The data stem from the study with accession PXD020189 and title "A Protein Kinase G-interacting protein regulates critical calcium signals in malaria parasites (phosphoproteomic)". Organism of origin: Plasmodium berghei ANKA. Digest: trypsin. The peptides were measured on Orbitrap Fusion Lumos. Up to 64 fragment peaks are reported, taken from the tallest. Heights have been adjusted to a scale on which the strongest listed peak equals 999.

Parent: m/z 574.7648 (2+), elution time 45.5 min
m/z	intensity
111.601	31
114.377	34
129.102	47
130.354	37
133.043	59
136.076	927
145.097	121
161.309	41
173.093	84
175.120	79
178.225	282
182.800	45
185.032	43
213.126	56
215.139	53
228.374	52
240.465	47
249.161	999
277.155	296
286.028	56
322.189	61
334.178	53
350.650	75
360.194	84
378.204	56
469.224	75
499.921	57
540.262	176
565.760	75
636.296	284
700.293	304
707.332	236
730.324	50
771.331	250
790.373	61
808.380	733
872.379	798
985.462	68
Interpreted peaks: y1 at 175.120 | y2 at 322.189 | y3 at 469.224 | y4 at 540.262 | y5 at 700.293 | y5++ at 350.650 | y6 at 771.331 | y7 at 872.379 | y8 at 985.462 | b2 at 277.155 | b3 at 378.204 | y5-CH4SO at 636.296 | y6-CH4SO at 707.332 | y7-CH4SO at 808.380 | b3-H2O at 360.194 | a2 at 249.161 | precursor-H2O++ at 565.760 | internal TA-CO at 145.097 | internal TA at 173.093 | internal LT at 215.139 | Imm-C(cam) at 133.043 | Imm-Y at 136.076
Potential peptides:
* YLTAC(cam)AM(ox)FR - 0.99
Error: -0.3 ppm
Share of listed intensity explained: 86%
Bonds covered: 8 of 8
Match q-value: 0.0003
Source protein: Tubulin beta chain (PBANKA_1206900, A0A509ATN3)
Position in protein: 310-318
Taxon: Plasmodium berghei
Neutral mass: 1147.515 Da